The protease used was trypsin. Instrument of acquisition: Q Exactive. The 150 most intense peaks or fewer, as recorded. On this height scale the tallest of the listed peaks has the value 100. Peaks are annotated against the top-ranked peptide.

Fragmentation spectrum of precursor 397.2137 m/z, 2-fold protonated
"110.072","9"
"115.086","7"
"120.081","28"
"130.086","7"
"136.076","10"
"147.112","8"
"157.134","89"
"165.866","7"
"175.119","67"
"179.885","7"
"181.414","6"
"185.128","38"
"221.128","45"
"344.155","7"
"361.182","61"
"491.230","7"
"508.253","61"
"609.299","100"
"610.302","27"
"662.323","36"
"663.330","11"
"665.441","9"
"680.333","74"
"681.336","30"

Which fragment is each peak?
609.299: y5; 157.134: a2; 680.333: y6; 175.119: y1; 361.182: y3; 508.253: y4; 185.128: b2; 662.323: y6-H2O; 681.336: y6 isotope; 120.081: immonium F; 610.302: y5 isotope; 663.330: y6-H2O isotope; 344.155: y3-NH3; 491.230: y4-NH3

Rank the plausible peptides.
LATFGER
Match confidence: near certain

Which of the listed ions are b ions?
b2.